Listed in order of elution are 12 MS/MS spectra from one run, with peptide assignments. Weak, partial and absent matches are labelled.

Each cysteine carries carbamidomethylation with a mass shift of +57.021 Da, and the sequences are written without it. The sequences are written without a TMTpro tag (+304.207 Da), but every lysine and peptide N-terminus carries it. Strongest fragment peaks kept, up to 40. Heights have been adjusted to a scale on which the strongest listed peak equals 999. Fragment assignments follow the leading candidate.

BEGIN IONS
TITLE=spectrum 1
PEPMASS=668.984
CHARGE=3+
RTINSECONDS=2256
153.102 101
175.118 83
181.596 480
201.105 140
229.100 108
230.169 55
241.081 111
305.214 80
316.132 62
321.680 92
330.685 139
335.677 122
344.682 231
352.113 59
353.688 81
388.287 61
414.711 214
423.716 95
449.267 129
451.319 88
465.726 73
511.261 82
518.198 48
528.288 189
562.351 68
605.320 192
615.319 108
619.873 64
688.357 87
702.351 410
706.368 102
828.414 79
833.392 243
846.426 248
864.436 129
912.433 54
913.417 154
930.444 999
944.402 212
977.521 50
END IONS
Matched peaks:
  175.118 y1 +R
  528.288 y4 +PQQ
  615.319 y5 +S
  702.351 y6 +S
  833.392 y7 +M
  930.444 y8 +P
  465.726 y8++
  449.267 b2 +GS
  511.261 y4-NH3
  912.433 y8-H2O
  913.417 y8-NH3
  605.320 b4-H3PO4
  706.368 b5-H3PO4
  864.436 b7-H3PO4
  944.402 b7-H2O
  977.521 b8-H3PO4
  201.105 int(PM-CO)
  229.100 int(PM)
  316.132 int(PMS)
  305.214 whole tag
Candidate sequences:
#1 GSS[+79.9663]STASLPMSSPQQR - weak, 40%
#2 GSSS[+79.9663]TASLPMSSPQQR - weak, 40%
#3 GSSST[+79.9663]ASLPMSSPQQR - very weak, 20%
The doubt is over which residue is modified.
Source protein: Popeye domain-containing protein 1 (Popdc1, Q9ES83)

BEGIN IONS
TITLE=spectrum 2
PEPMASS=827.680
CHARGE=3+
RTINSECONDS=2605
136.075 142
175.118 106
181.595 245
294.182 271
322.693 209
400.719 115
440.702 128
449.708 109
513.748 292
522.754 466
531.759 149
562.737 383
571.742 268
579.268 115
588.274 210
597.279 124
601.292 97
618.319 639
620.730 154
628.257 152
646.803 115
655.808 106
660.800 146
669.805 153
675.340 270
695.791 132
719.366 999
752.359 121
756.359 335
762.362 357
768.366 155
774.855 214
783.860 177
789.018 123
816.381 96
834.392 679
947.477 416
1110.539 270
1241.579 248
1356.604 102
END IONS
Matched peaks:
  175.118 y1 +R
  618.319 y6
  719.366 y7 +T
  834.392 y8 +D
  947.477 y9 +L
  1110.539 y10 +Y
  1241.579 y11 +M
  1356.604 y12 +D
  620.730 b8++
  601.292 y6-NH3
  816.381 y8-H2O
  669.805 y12-H2O++
  294.182 b3-H3PO4++
  322.693 b4-H3PO4++
  449.708 b6-H3PO4++
  571.742 b8-H3PO4++
  136.075 immonium Y
Candidate sequences:
#1 RGS[+79.9663]GSS[+79.9663]EDMYLDTPTSASR - moderate, 65%
#2 RGS[+79.9663]GS[+79.9663]SEDMYLDTPTSASR - very weak, 30%
The doubt is over which residue is modified.
Source protein: Protein phosphatase 1 regulatory subunit 3A (Ppp1r3a, Q99MR9)

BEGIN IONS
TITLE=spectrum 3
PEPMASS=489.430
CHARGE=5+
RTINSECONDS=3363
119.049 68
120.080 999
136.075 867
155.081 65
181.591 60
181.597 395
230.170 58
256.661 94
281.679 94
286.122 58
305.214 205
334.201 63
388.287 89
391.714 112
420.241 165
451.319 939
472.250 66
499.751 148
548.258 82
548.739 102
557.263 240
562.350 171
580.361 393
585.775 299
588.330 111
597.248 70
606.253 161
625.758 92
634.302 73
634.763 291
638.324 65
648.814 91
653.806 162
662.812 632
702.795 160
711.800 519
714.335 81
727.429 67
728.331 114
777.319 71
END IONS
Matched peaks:
  451.319 y1 +K
  580.361 y2 +E
  727.429 y3 +F
  548.739 b6++
  606.253 b7++ +D
  634.763 b8++ +G
  711.800 b10++ +PG
  777.319 b11++ +M
  562.350 y2-H2O
  281.679 y2-H2O++
  334.201 b3-H3PO4++
  391.714 b4-H3PO4++
  499.751 b6-H3PO4++
  557.263 b7-H3PO4++
  597.248 b7-H2O++
  585.775 b8-H3PO4++
  625.758 b8-H2O++
  634.302 b9-H3PO4++
  662.812 b10-H3PO4++
  702.795 b10-H2O++
  728.331 b11-H3PO4++
  155.081 int(GP)
  286.122 int(PGM)
  120.080 immonium F
  136.075 immonium Y
  305.214 whole tag
Candidate sequences:
#1 RHS[+79.9663]DTDDGPGMYFEK - very strong, 98%
Monoisotopic mass: 2442.1172 Da
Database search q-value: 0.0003
Source protein: Cardiomyopathy-associated protein 5 (Cmya5, Q70KF4)

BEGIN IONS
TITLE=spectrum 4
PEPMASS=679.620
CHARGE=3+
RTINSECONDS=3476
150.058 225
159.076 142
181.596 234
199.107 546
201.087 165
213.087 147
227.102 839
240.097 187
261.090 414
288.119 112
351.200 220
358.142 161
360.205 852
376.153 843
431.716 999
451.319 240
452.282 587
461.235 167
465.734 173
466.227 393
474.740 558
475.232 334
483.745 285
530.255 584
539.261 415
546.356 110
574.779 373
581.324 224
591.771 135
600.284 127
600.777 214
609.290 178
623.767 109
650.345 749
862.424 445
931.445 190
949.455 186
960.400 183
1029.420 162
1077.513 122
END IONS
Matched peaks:
  150.058 y1 +M
  376.153 y3 +PE
  452.282 b1 +F
  581.324 b2 +E
  960.400 b5 +S[+79.9663]PD
  261.090 y2-H2O
  358.142 y3-H2O
  650.345 b3-H3PO4
  862.424 b5-H3PO4
  949.455 b6-H3PO4
  1029.420 b6-H2O
  1077.513 b7-H3PO4
  288.119 int(SAE)
Candidate sequences:
#1 FES[+79.9663]PDSQASAEQPEM - very strong, 99%
Monoisotopic mass: 2035.8407 Da
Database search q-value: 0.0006
Source protein: Vacuolar protein sorting-associated protein 26A (Vps26a, P40336)

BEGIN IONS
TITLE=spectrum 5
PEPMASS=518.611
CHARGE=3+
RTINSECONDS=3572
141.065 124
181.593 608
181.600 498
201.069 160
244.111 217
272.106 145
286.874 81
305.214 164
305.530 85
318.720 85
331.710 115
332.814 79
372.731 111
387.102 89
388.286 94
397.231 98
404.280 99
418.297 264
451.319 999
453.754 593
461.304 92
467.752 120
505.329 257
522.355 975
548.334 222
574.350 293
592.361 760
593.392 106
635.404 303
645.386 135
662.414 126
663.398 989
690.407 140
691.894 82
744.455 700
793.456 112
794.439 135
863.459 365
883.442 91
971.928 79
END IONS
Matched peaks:
  451.319 y1 +K
  522.355 y2 +A
  593.392 y3 +A
  418.297 b1 +L
  505.329 b2 +S
  592.361 b3 +S
  663.398 b4 +A
  794.439 b5 +M
  662.414 y4-H3PO4
  331.710 y4-H3PO4++
  793.456 y5-H3PO4
  397.231 y5-H3PO4++
  574.350 b3-H2O
  645.386 b4-H2O
  863.459 b6-H3PO4
  635.404 a4
  305.214 whole tag
Candidate sequences:
#1 LSSAMS[+79.9663]AAK - very strong, 99%
Monoisotopic mass: 1552.8181 Da
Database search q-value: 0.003
Source protein: Malate dehydrogenase, cytoplasmic (Mdh1, P14152)

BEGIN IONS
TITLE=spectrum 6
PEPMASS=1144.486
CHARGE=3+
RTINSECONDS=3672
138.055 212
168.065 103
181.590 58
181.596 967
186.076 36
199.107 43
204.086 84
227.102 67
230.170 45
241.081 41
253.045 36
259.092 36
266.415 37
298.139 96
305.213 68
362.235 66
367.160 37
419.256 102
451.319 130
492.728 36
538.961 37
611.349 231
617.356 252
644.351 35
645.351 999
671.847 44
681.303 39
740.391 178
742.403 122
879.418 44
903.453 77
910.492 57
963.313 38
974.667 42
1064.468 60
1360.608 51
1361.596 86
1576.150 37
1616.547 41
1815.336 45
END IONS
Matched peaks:
  451.319 y1 +K
  611.349 y2 +C
  740.391 y3 +E
  903.453 y4 +Y
  1360.608 y8
  362.235 b1 +G
  419.256 b2 +G
  645.351 b4 +PE
  742.403 b5 +P
  910.492 b7 +PA
  617.356 a4
  199.107 int(PE-CO)
  227.102 int(PE)
  298.139 int(PEA)
  305.213 whole tag
Candidate sequences:
#1 GGPEPPASSEM[+15.9949]DDNSLS[+79.9663]PEACYECK - weak, 55%
#2 GGPEPPASSEM[+15.9949]DDNS[+79.9663]LSPEACYECK - very weak, 10%
#3 GGPEPPASS[+79.9663]EM[+15.9949]DDNSLSPEACYECK - very weak, 10%
#4 GGPEPPAS[+79.9663]SEM[+15.9949]DDNSLSPEACYECK - very weak, 10%
The doubt is over which residue is modified.
Source protein: Fibrillin-1 (Fbn1, Q61554)

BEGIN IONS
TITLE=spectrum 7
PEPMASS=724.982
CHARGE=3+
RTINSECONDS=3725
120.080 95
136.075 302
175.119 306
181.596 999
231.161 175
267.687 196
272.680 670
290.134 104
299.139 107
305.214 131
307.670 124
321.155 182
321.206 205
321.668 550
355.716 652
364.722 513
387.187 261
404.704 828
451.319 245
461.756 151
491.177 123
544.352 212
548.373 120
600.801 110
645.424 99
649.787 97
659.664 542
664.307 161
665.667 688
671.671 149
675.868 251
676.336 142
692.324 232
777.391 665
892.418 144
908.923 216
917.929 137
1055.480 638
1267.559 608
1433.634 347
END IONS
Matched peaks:
  175.119 y1 +R
  664.307 y4 +YYY
  777.391 y5 +L
  892.418 y6 +D
  1055.480 y7 +Y
  1267.559 y9 +PD
  231.161 b1++ +R
  321.668 b2++ +T[+79.9663]
  321.155 y2-NH3
  1433.634 y11-H3PO4
  544.352 b2-H3PO4
  272.680 b2-H3PO4++
  321.206 b3-H3PO4++
  404.704 b4-H3PO4++
  649.787 b8-H3PO4++
  692.324 parent-H3PO4+++
  491.177 int(PDYD)
  136.075 immonium Y
  305.214 whole tag
Candidate sequences:
#1 RT[+79.9663]PS[+79.9663]PDYDLYYYR - very strong, 99%
Monoisotopic mass: 2171.9291 Da
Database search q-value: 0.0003
Source protein: Titin (Ttn, A2ASS6)

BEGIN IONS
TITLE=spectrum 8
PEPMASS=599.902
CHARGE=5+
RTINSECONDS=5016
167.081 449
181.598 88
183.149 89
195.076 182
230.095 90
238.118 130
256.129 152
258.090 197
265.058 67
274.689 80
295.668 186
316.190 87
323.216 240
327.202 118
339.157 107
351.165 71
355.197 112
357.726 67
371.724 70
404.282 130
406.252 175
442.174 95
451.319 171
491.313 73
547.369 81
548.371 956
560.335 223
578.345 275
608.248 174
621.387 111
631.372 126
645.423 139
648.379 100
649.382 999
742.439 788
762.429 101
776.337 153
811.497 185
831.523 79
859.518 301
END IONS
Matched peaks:
  451.319 y1 +K
  548.371 y2 +P
  274.689 y2++
  645.423 y3 +P
  323.216 y3++
  404.282 b1 +V
  491.313 b2 +S
  578.345 b3 +S
  649.382 b4 +A
  859.518 b6 +PI
  357.726 y4-H3PO4++
  811.497 y5-H3PO4
  406.252 y5-H3PO4++
  560.335 b3-H2O
  631.372 b4-H2O
  621.387 a4
  831.523 a6
  230.095 int(PC-CO)
  238.118 int(SAP-H2O)
  256.129 int(SAP)
  258.090 int(PC)
  265.058 int(PS[+79.9663])
  355.197 int(PSAV)
Candidate sequences:
#1 VSSAPIPCPS[+79.9663]PSPAPSAVPS[+79.9663]PPK - weak, 40%
#2 VSSAPIPCPSPS[+79.9663]PAPSAVPS[+79.9663]PPK - very weak, 35%
#3 VSSAPIPCPSPSPAPS[+79.9663]AVPS[+79.9663]PPK - very weak, 15%
The doubt is over which residue is modified.
Source protein: BAG family molecular chaperone regulator 3 (Bag3, Q9JLV1)

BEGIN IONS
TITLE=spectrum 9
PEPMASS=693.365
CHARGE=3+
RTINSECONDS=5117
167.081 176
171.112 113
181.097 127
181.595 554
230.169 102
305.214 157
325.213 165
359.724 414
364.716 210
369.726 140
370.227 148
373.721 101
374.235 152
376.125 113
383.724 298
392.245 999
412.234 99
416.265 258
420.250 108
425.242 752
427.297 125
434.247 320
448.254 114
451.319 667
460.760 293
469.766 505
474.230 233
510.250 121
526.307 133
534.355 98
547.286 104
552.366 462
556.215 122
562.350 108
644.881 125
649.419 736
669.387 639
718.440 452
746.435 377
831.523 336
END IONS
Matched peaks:
  451.319 y1 +K
  552.366 y2 +T
  649.419 y3 +P
  325.213 y3++
  392.245 b1 +S
  534.355 y2-H2O
  718.440 y4-H3PO4
  359.724 y4-H3PO4++
  831.523 y5-H3PO4
  416.265 y5-H3PO4++
  669.387 b4-H3PO4
  376.125 int(PPT[+79.9663])
  305.214 whole tag
Candidate sequences:
#1 SPPT[+79.9663]PTALLS[+79.9663]PTK - strong, 95%
Monoisotopic mass: 2077.0759 Da
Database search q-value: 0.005
Source protein: Palladin (Palld, Q9ET54)

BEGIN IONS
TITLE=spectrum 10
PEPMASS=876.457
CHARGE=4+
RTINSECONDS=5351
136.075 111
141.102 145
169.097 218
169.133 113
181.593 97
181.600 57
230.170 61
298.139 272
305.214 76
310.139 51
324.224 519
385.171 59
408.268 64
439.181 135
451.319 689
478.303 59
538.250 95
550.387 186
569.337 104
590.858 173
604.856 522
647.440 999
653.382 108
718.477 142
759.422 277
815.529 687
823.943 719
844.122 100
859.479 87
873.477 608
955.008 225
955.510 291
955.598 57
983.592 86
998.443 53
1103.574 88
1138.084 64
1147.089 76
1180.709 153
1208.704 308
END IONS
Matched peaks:
  451.319 y1 +K
  550.387 y2 +V
  647.440 y3 +P
  324.224 y3++
  718.477 y4 +A
  815.529 y5 +P
  408.268 y5++
  983.592 b7
  569.337 b9++ +PG
  1208.704 b10 +A
  604.856 b10++
  653.382 b11++ +P
  759.422 b13++ +PD
  823.943 b14++ +E
  873.477 b15++ +V
  955.008 b16++ +Y
  1103.574 b19-H2O++
  1147.089 b20-H3PO4++
  955.598 a7
  1180.709 a10
  141.102 int(PA-CO)
  169.097 int(PA)
  298.139 int(PAE)
  310.139 int(PPD)
  439.181 int(PPDE)
  538.250 int(PPDEV)
  136.075 immonium Y
  305.214 whole tag
  955.510 b16++ isotope
Candidate sequences:
#1 GPARPSLPGAPPDEVYLSDS[+79.9663]PAEPAPVK - weak, 50%
#2 GPARPSLPGAPPDEVYLS[+79.9663]DSPAEPAPVK - weak, 45%
The doubt is over which residue is modified.
Source protein: Synaptopodin 2-like protein (Synpo2l, Q8BWB1)

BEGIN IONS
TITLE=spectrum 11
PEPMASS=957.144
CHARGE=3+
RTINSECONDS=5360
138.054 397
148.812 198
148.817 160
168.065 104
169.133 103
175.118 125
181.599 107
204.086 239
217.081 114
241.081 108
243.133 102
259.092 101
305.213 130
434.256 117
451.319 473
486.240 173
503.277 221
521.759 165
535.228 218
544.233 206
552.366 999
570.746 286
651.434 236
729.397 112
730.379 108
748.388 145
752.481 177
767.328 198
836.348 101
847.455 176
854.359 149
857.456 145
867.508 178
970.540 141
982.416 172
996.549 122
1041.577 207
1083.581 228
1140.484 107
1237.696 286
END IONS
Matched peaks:
  451.319 y1 +K
  552.366 y2 +T
  651.434 y3 +V
  752.481 y4 +T
  867.508 y5 +D
  996.549 y6 +E
  1083.581 y7 +S
  434.256 b1 +E
  847.455 y13-H2O++
  503.277 b2-H3PO4
  767.328 b4-H2O
  854.359 b5-H2O
  982.416 b6-H2O
  1140.484 b8-H2O
  217.081 int(SE)
  243.133 int(LE)
  305.213 whole tag
Candidate sequences:
#1 ES[+79.9663]PSSQSASSLEVLSEDTVTK - strong, 90%
Monoisotopic mass: 2868.4138 Da
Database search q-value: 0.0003
Source protein: Nascent polypeptide-associated complex subunit alpha, muscle-specific form (Naca, P70670)

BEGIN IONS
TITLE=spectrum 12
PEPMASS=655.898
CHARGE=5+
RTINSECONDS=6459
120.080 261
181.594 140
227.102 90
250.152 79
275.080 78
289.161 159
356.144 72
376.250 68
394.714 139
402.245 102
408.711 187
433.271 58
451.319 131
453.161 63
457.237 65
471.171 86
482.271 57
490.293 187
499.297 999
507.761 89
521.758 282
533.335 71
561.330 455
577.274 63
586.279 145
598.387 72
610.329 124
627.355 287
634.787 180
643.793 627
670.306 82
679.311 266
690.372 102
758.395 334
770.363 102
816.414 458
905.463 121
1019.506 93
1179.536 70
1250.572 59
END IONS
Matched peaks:
  289.161 y3 +GGR
  402.245 y4 +L
  499.297 y5 +P
  250.152 y5++
  627.355 y6 +Q
  758.395 y7 +M
  905.463 y8 +F
  1019.506 y9 +N
  1179.536 y10 +C
  1250.572 y11 +A
  376.250 b1 +A
  433.271 b2 +G
  490.293 b3 +G
  561.330 b4 +A
  690.372 b5 +E
  482.271 y5-NH3
  610.329 y6-NH3
  816.414 b7-H3PO4
  533.335 a4
  227.102 int(PE)
  275.080 int(CN)
  356.144 int(PEE)
  471.171 int(PEED)
  120.080 immonium F
Candidate sequences:
#1 AGGAES[+79.9663]GPEEDALSLGAEACNFMQPLGGR - very strong, 99%
Monoisotopic mass: 3274.4596 Da
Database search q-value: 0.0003
Source protein: Synaptopodin 2-like protein (Synpo2l, Q8BWB1)

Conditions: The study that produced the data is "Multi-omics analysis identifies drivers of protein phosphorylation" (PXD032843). Source organism: Mus musculus. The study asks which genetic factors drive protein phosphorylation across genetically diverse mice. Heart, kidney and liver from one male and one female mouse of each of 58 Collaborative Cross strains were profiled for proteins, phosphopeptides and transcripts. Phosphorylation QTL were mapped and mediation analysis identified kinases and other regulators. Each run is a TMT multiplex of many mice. Urea lysis, reduction/alkylation, Lys-C/trypsin digestion, TMT16plex (heart, kidney) or TMT11plex (liver) labelling with pooled reference channel, Fe-NTA phosphopeptide enrichment; nanoLC on Orbitrap Eclipse/Lumos, SPS-MS3, FAIMS. Peptides were produced with trypsin as the protease. Acquired with HCD fragmentation.